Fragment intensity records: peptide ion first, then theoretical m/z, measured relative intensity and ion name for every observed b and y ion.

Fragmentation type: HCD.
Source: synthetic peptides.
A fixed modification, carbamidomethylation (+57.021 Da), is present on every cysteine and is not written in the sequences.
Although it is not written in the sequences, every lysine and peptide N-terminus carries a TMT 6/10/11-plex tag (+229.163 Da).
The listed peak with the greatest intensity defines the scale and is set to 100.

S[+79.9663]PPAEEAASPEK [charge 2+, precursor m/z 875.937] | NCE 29
```text
* 376.276 13 <y1>
* 397.169 100 <b1>
* 602.371 26 <y3>
* 662.311 2 <b4>
* 677.856 32 <y11++>
* 689.403 13 <y4>
* 760.440 6 <y5>
* 791.354 4 <b5>
* 831.477 11 <y6>
* 920.396 3 <b6>
* 960.520 6 <y7>
* 991.434 2 <b7>
* 1062.471 2 <b8>
* 1089.562 3 <y8>
* 1149.503 1 <b9>
* 1160.600 2 <y9>
* 1257.652 6 <y10>
* 1354.705 58 <y11>
```

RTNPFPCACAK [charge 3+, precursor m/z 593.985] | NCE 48
```text
* 193.639 12 <b1++>
* 244.163 14 <b2++>
* 301.185 68 <b3++>
* 304.175 1 <y3++>
* 349.711 100 <b4++>
* 376.276 68 <y1>
* 386.271 16 <b1>
* 423.245 32 <b5++>
* 447.313 55 <y2>
* 471.772 10 <b6++>
* 487.319 13 <b2>
* 551.787 9 <b7++>
* 601.362 36 <b3>
* 607.344 43 <y3>
* 678.381 27 <y4>
* 698.415 10 <b4>
* 838.411 14 <y5>
* 845.483 6 <b5>
* 935.464 14 <y6>
```

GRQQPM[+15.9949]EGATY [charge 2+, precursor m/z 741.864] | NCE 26
```text
* 182.081 12 <y1>
* 283.129 27 <y2>
* 443.293 6 <b2>
* 472.253 8 <b6++>
* 536.774 72 <b7++>
* 565.285 22 <b8++>
* 571.351 8 <b3>
* 600.803 76 <b9++>
* 651.327 100 <b10++>
* 699.410 61 <b4>
* 784.318 30 <y7>
* 1200.599 10 <b9>
```

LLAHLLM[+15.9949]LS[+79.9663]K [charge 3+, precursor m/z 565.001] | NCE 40
```text
* 332.721 100 <b4++>
* 343.254 5 <b1>
* 376.276 11 <y1>
* 389.263 35 <b5++>
* 402.200 1 <y4++>
* 445.805 10 <b6++>
* 456.338 10 <b2>
* 519.323 8 <b7++>
* 527.375 67 <b3>
* 543.274 4 <y2>
* 664.434 29 <b4>
* 777.518 4 <b5>
* 890.602 1 <b6>
```

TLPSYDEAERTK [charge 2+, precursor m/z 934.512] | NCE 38
```text
* 331.218 100 <b1>
* 376.276 10 <y1>
* 444.302 73 <b2>
* 477.323 10 <y2>
* 481.777 9 <y6++>
* 628.387 6 <b4>
* 633.424 19 <y3>
* 696.354 5 <b10++>
* 712.865 13 <y10++>
* 746.878 2 <b11++>
* 769.407 10 <y11++>
* 791.450 2 <b5>
* 833.504 14 <y5>
* 906.477 16 <b6>
* 962.547 33 <y6>
* 1035.520 6 <b7>
* 1077.574 3 <y7>
* 1235.599 4 <b9>
* 1240.637 3 <y8>
* 1327.669 5 <y9>
* 1424.722 45 <y10>
* 1537.806 6 <y11>
```

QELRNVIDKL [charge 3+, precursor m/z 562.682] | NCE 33
```text
* 378.732 29 <b4++>
* 485.288 14 <b6++>
* 487.271 57 <b2>
* 489.360 57 <y2>
* 599.343 100 <b8++>
* 600.387 100 <y8++>
* 604.387 29 <y3>
* 717.471 14 <y4>
```

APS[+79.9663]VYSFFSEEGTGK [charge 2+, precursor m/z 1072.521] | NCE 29
```text
* 301.207 100 <b1>
* 376.276 22 <y1>
* 398.260 5 <b2>
* 433.297 12 <y2>
* 534.345 5 <y3>
* 565.258 4 <b3>
* 591.366 20 <y4>
* 664.327 4 <b4>
* 720.409 11 <y5>
* 827.390 5 <b5>
* 849.452 6 <y6>
* 936.484 18 <y7>
* 1083.552 11 <y8>
* 1230.620 8 <y9>
* 1317.652 10 <y10>
* 1480.716 9 <y11>
* 1579.784 4 <y12>
```

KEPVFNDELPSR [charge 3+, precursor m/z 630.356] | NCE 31
```text
* 175.119 22 <y1>
* 262.151 1 <y2>
* 294.218 10 <b1++>
* 358.739 92 <b2++>
* 359.204 12 <y3>
* 407.265 14 <b3++>
* 456.800 46 <b4++>
* 472.288 39 <y4>
* 530.334 22 <b5++>
* 587.355 11 <b6++>
* 601.330 55 <y5>
* 644.869 100 <b7++>
* 709.390 87 <b8++>
* 716.357 8 <y6>
* 716.471 6 <b2>
* 765.932 48 <b9++>
* 814.458 2 <b10++>
* 830.400 21 <y7>
* 857.974 14 <b11++>
* 977.469 31 <y8>
* 1059.660 1 <b5>
* 1076.537 5 <y9>
* 1173.590 42 <y10>
* 1302.632 6 <y11>
* 1417.773 1 <b8>
* 1530.857 1 <b9>
```

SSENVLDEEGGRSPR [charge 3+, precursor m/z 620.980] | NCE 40
```text
* 175.119 22 <y1>
* 272.172 17 <y2>
* 286.667 2 <y5++>
* 315.178 30 <y6++>
* 317.202 9 <b1>
* 359.204 16 <y3>
* 379.699 22 <y7++>
* 404.234 11 <b2>
* 444.220 50 <y8++>
* 501.734 4 <y9++>
* 533.277 39 <b3>
* 558.276 5 <y10++>
* 607.810 3 <y11++>
* 629.348 8 <y6>
* 647.320 100 <b4>
* 664.831 7 <y12++>
* 729.353 4 <y13++>
* 746.388 37 <b5>
* 751.868 3 <b12++>
* 758.390 4 <y7>
* 772.869 5 <y14++>
* 795.384 1 <b13++>
* 843.910 7 <b14++>
* 859.472 6 <b6>
* 887.433 8 <y8>
* 974.499 18 <b7>
* 1002.460 4 <y9>
* 1103.542 3 <b8>
* 1115.544 2 <y10>
* 1232.584 1 <b9>
```

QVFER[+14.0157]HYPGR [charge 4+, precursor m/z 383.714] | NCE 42
```text
* 120.081 84 <immonium F>
* 165.100 10 <y3++>
* 175.119 74 <y1>
* 232.140 29 <y2>
* 315.161 4 <y5++>
* 329.193 100 <y3>
* 358.229 98 <b1>
* 452.266 10 <b5++>
* 457.297 41 <b2>
* 492.257 13 <y4>
* 604.366 22 <b3>
* 629.315 9 <y5>
* 733.408 17 <b4>
```

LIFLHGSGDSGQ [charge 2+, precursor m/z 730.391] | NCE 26
```text
* 147.076 16 <y1>
* 291.130 9 <y3>
* 343.254 13 <b1>
* 455.789 10 <b6++>
* 456.338 16 <b2>
* 463.178 9 <y5>
* 499.305 16 <b7++>
* 527.816 14 <b8++>
* 550.210 8 <y6>
* 585.329 100 <b9++>
* 603.407 32 <b3>
* 607.232 51 <y7>
* 628.845 53 <b10++>
* 657.356 62 <b11++>
* 716.491 71 <b4>
* 744.291 35 <y8>
* 853.550 78 <b5>
* 857.375 7 <y9>
* 910.571 18 <b6>
* 997.603 11 <b7>
* 1004.443 9 <y10>
* 1117.527 11 <y11>
```

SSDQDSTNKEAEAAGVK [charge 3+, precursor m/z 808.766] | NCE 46
```text
* 317.202 32 <b1>
* 376.276 82 <y1>
* 404.234 17 <b2>
* 475.344 13 <y2>
* 519.261 100 <b3>
* 532.366 33 <y3>
* 603.403 28 <y4>
* 647.320 14 <b4>
* 674.440 29 <y5>
* 711.367 7 <b9++>
* 762.347 60 <b5>
* 775.889 15 <b10++>
* 803.482 6 <y6>
* 811.407 7 <b11++>
* 849.379 7 <b6>
* 874.520 15 <y7>
* 875.928 10 <b12++>
* 950.426 8 <b7>
* 1064.469 11 <b8>
```

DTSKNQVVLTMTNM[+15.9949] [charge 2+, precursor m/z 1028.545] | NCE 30
```text
* 166.053 13 <y1>
* 280.096 23 <y2>
* 345.197 17 <b1>
* 381.144 19 <y3>
* 446.245 3 <b2>
* 512.184 9 <y4>
* 533.277 4 <b3>
* 613.232 7 <y5>
* 616.356 64 <b7++>
* 665.890 100 <b8++>
* 722.432 80 <b9++>
* 726.316 4 <y6>
* 772.956 91 <b10++>
* 825.384 3 <y7>
* 838.476 25 <b11++>
* 889.000 38 <b12++>
* 890.535 3 <b4>
* 946.022 35 <b13++>
* 1004.578 7 <b5>
* 1132.636 12 <b6>
* 1231.705 25 <b7>
* 1330.773 23 <b8>
* 1443.857 12 <b9>
* 1544.905 6 <b10>
* 1675.945 3 <b11>
```